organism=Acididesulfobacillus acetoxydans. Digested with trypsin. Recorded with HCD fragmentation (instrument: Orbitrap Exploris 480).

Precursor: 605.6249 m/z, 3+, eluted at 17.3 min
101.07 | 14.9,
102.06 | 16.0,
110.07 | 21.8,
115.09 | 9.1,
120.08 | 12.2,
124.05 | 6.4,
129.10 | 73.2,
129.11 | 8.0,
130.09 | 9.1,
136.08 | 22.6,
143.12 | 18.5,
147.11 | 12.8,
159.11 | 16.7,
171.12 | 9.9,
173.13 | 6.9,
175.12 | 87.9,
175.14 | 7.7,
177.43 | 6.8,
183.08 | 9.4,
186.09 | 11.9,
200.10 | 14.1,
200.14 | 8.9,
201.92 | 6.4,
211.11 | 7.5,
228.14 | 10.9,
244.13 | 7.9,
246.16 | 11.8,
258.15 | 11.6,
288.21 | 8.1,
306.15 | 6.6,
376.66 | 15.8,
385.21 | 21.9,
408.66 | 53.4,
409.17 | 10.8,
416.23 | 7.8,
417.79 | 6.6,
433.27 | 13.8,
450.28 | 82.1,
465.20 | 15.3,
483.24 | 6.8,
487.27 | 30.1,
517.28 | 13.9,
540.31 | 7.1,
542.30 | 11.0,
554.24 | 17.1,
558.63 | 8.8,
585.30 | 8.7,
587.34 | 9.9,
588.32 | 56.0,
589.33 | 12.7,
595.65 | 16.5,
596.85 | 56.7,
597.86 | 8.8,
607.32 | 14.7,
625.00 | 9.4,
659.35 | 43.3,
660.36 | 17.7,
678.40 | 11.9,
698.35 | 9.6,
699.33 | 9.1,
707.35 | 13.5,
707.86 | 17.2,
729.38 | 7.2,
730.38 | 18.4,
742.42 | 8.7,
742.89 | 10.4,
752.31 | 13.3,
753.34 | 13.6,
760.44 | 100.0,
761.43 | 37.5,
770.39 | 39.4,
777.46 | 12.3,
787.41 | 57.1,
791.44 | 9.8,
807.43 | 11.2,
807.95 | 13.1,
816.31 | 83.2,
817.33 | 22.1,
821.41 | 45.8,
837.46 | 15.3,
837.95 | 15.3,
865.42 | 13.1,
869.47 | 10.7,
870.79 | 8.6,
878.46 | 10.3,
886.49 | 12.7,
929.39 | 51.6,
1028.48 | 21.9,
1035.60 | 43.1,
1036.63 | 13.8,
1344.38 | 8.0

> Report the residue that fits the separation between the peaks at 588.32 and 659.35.
The two peaks differ by 71.03; this matches alanine (A), residue mass 71.04.

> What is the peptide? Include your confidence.
M(ox)RSYM(ox)DLVQAANQQK
Probability correct: 99%

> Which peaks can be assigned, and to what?
147.11: y1, 517.28: y4, 588.32: y5, 659.35: y6, 787.41: y7, 886.49: y8, 554.24: b4, 816.31: b6, 408.66: b6^2, 929.39: b7, 465.20: b7^2, 1028.48: b8, 129.10: y1-H2O, 130.09: y1-NH3, 258.15: y2-NH3, 770.39: y7-NH3, 869.47: y8-NH3, 752.31: b6-CH4SO, 101.07: imm Q, 129.11: imm R, 136.08: imm Y

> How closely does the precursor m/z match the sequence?
The expected m/z is 605.6223, making the error +4.3 ppm.

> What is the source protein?
L-serine dehydratase (DEACI_0848, A0A8S0VY86), residues 1 to 15.

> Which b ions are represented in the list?
b4, b6, b7 and b8.

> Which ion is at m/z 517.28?
mz=517.28; ion=y4; description=the last 4 residues (NQQK), charge 1+